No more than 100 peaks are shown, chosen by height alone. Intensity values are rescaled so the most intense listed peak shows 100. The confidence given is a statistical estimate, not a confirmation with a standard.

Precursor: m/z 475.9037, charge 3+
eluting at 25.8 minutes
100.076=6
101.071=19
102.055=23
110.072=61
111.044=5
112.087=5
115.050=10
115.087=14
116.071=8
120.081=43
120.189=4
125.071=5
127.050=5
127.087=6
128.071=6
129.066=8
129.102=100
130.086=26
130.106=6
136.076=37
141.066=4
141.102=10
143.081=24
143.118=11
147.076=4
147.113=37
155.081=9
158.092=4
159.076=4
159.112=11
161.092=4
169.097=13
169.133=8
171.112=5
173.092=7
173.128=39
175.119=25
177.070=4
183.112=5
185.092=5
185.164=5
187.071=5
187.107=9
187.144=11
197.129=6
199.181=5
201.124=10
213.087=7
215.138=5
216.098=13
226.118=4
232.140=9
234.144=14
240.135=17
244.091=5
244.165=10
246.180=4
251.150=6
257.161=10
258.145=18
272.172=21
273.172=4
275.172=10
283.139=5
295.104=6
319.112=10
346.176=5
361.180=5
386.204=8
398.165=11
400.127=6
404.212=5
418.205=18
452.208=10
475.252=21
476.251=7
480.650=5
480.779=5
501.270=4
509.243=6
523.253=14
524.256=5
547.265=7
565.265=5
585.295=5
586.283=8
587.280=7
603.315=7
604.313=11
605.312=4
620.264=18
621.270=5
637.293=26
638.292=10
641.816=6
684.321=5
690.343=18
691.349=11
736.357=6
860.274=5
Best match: (-17.03)-QKPDANVSQAEQK
ID confidence: near certain, 99%
Mods: cyclisation to pyroglutamate on the N-terminus
Molecular formula: C59H96N18O23
Theoretical neutral mass: 1424.6896 Da
Mass error: -0.2 ppm
Matched intensity: 38%
Bonds covered: 10 of 12
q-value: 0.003
Stretches of unproven order: Q1-K2, Q9-A10
Explained peaks: 101.071 = Q immonium, 102.055 = E immonium, 129.102 = y1-H2O, 130.086 = y1-NH3, 130.106 = y1-H2O isotope, 147.113 = y1, 169.097 = b3++, 240.135 = b2, 257.161 = y2-H2O, 258.145 = y2-NH3, 275.172 = y2, 386.204 = y3-H2O, 398.165 = internal PDAN, 404.212 = y3, 452.208 = b4, 523.253 = b5, 524.256 = b5 isotope, 585.295 = y5-H2O, 586.283 = y5-NH3, 603.315 = y5, 620.264 = b6-NH3, 621.270 = b6-NH3 isotope, 637.293 = b6, 638.292 = b6 isotope, 690.343 = y6, 691.349 = y6 isotope, 736.357 = b7

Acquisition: organism=Drosophila melanogaster. Enzyme: trypsin. The instrument in this experiment was Q Exactive; ions were fragmented by HCD.